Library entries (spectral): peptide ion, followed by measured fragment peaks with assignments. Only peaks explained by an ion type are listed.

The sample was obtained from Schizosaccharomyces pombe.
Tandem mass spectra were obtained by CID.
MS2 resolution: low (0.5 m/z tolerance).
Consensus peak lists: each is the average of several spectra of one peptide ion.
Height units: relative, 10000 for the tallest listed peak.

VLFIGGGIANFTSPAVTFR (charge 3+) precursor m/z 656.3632
345.80  2585 [y6^2]
360.30  617 [b3]
389.40  1422 [y7^2]
423.30  1294 [y3]
473.30  1038 [b4]
522.30  1129 [y4]
530.40  764 [b5]
545.40  1245 [b11^2]
561.30  611 [y10-H2O^2]
593.40  929 [y5]
595.80  2197 [b12^2]
606.10  740 [y11^2]
626.30  647 [b7-H2O]
630.50  6226 [b13-H2O^2]
639.30  2275 [b13^2]
644.50  10000 [b7]
690.40  6641 [y6]
691.50  1497 [y6 M+1]
710.50  748 [y14-H2O^2]
719.40  679 [y14^2]
739.50  896 [b8-H2O or y15-NH3^2]
748.10  2156 [y15^2]
757.50  1175 [b8]
773.20  1159 [b16^2]
777.40  3340 [y7]
778.50  981 [y7 M+1]
795.60  810 [y16-H2O^2]
804.70  1185 [y16^2]
823.80  838 [b17^2]
828.50  769 [b9]
869.20  2010 [y17-H2O^2]
878.30  3279 [y8 or y17^2]
942.60  816 [b10]
1190.50  769 [b12]
1277.60  1230 [b13]
Certainty: confident

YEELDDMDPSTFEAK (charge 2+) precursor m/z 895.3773
265.10  427 [a2]
293.30  686 [b2]
422.20  929 [b3]
494.40  603 [y4]
535.20  748 [b4]
595.40  898 [y5]
632.20  324 [b5-H2O]
650.50  1346 [b5]
651.40  748 [b5 M+1]
682.40  586 [y6]
749.40  988 [y13^2]
761.50  575 [y7-H2O]
765.10  1113 [b6]
779.30  10000 [y7]
993.40  618 [b8-H2O]
1011.40  3564 [b8]
1012.40  1102 [b8 M+1]
1025.50  2515 [y9]
1026.60  1093 [y9 M+1]
1140.60  2585 [y10]
1141.40  1385 [y10 M+1]
1255.50  3833 [y11]
1256.40  2371 [y11 M+1]
1296.70  532 [b11]
1368.60  1398 [y12]
1369.70  921 [y12 M+1]
1443.70  741 [b12]
1497.60  1044 [y13]
1498.60  672 [y13 M+1]
1643.80  434 [b14]
Certainty: confident